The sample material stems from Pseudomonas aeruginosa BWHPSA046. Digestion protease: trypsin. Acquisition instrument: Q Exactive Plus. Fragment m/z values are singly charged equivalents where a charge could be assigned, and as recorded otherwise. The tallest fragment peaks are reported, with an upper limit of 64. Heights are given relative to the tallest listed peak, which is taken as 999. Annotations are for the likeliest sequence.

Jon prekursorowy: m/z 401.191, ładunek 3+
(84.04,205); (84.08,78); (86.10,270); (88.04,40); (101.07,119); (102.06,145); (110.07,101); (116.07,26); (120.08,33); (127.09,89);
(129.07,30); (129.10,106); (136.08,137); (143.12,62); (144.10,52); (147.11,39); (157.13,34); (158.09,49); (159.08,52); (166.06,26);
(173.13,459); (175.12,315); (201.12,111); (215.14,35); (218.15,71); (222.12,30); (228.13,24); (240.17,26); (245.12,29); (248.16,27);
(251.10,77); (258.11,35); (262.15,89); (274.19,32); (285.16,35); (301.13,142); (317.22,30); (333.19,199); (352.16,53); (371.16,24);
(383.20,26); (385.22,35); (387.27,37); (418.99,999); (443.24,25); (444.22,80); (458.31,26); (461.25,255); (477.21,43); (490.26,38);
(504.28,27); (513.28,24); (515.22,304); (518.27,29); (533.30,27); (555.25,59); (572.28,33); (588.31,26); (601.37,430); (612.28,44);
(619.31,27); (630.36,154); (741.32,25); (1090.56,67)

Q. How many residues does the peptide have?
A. The peptide is 10 residues long.

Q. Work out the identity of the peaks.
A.
175.12,y1
262.15,y2
333.19,y3
461.25,y4
301.13,b2
515.22,b4
258.11,b4(2+)
612.28,b5
741.32,b6
371.16,b6(2+)
158.09,y1-NH3
245.12,y2-NH3
443.24,y4-H2O
444.22,y4-NH3
222.12,y4-H2O(2+)
572.28,y5-H2O
352.16,HVD internal
84.04,immonium E-H2O
88.04,immonium D
101.07,immonium Q
102.06,immonium E
110.07,immonium H
136.08,immonium Y

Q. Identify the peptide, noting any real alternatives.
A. YHVDPEQASR
Conf.: 99%

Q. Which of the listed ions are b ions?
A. b2, b4, b5 and b6.

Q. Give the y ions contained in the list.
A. y1, y2, y3 and y4.